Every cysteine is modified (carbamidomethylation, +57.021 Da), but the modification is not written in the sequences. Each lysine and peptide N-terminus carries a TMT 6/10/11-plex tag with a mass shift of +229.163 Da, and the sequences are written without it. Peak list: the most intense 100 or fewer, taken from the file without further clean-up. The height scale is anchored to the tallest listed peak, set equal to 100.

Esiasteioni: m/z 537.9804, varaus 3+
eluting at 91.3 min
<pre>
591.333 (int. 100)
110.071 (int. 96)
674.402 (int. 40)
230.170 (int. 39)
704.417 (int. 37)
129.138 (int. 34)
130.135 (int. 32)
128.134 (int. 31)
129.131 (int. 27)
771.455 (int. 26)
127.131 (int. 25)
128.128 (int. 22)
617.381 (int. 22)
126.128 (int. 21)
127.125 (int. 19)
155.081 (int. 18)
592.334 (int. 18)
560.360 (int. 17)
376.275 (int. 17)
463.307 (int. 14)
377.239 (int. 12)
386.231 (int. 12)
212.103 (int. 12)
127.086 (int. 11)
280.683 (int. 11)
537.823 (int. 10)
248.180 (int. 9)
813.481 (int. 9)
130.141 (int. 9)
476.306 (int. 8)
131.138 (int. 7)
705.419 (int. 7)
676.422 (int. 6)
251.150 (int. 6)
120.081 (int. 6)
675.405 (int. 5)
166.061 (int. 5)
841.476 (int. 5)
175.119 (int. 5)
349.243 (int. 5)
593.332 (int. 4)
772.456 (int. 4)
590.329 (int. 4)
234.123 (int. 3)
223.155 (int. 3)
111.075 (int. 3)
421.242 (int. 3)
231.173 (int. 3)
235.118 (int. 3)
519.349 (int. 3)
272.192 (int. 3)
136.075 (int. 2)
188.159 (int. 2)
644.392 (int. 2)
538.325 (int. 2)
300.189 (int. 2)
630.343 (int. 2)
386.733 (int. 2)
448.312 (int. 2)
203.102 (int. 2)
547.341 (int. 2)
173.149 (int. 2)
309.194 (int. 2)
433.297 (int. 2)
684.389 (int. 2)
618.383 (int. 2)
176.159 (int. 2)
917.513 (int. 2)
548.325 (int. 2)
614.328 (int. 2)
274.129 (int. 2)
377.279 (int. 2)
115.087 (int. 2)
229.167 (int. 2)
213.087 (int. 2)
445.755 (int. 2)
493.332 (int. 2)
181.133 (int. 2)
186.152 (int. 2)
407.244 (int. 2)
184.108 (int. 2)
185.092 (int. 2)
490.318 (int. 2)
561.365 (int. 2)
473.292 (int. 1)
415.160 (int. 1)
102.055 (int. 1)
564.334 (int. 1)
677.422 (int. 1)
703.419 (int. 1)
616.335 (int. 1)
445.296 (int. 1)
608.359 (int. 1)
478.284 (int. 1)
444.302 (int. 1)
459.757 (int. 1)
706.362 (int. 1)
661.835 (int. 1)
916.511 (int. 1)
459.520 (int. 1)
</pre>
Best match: FVDLHPGGPSK
Certainty: very high
Close rivals: none in contention
Calculated mass: 1610.9186 Da | Share of listed intensity explained: 89% | Order not fixed by the main ion series: none
Fragment matches: b3 591.33; immonium H 110.07; y5 674.40; cleaved tag 230.17; b4 704.42; tag reporter 129.14; tag reporter 130.14; tag reporter 128.13; tag reporter 129.13; y6 771.46; tag reporter 127.13; tag reporter 128.13; y4 617.38; tag reporter 126.13; tag reporter 127.13; internal PG 155.08; b3+i 592.33; y3 560.36; y1 376.28; y2 463.31; b1 377.24; y6²⁺ 386.23; internal PGG 212.10; internal PG-CO 127.09; y3²⁺ 280.68; a5 813.48; tag reporter 130.14; b2 476.31; tag reporter 131.14; b4+i 705.42; a4 676.42; internal LH 251.15; immonium F 120.08; y5+i 675.41; b5 841.48; a1 349.24; b3+2i 593.33; y6+i 772.46; y2-H2O²⁺ 223.16; immonium H+i 111.08; b5²⁺ 421.24; cleaved tag+i 231.17; internal HP 235.12; y4-H2O²⁺ 300.19; y6²⁺+i 386.73; a2 448.31; y4²⁺ 309.19; y4+i 618.38; y1+i 377.28; y7-H2O²⁺ 445.76; internal PS 185.09; y3+i 561.37; a4+i 677.42; y2-H2O 445.30

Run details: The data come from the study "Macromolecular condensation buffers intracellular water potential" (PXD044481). The sample derives from Mus musculus. The protease here was trypsin. Mass spectrometer Q Exactive, fragmentation HCD.